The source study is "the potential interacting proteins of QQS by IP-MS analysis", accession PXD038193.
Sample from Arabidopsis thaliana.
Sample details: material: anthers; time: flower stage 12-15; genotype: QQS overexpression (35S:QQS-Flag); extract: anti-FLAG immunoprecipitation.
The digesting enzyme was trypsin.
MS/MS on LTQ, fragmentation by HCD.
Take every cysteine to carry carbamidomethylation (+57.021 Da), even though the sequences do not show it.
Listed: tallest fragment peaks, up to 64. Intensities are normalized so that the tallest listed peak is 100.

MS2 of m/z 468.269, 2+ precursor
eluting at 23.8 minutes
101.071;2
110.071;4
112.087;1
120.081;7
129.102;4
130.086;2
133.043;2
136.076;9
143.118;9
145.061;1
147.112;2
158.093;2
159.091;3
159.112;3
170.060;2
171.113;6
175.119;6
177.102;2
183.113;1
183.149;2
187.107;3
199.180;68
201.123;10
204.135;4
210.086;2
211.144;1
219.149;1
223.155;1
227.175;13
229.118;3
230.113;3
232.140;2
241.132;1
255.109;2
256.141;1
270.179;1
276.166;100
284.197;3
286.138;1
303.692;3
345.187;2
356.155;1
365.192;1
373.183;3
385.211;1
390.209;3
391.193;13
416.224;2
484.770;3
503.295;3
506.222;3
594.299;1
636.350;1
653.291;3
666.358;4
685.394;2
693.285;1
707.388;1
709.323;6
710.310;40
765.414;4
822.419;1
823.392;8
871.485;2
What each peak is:
112.087  imm(R-17)
136.076  imm(Y)
143.118  a_2
158.093  y_1-17
171.113  b_2
175.119  y_1
270.179  b_3
373.183  y_4-17
390.209  y_4
503.295  y_5
666.358  y_6
765.414  y_7
Proposed peptide: GIVYLGSAR [strong]
Calculated monoisotopic mass: 934.5236 Da
Cleavages seen: 5 of 8
Order not shown by the fragments: G1-I2, G6-A8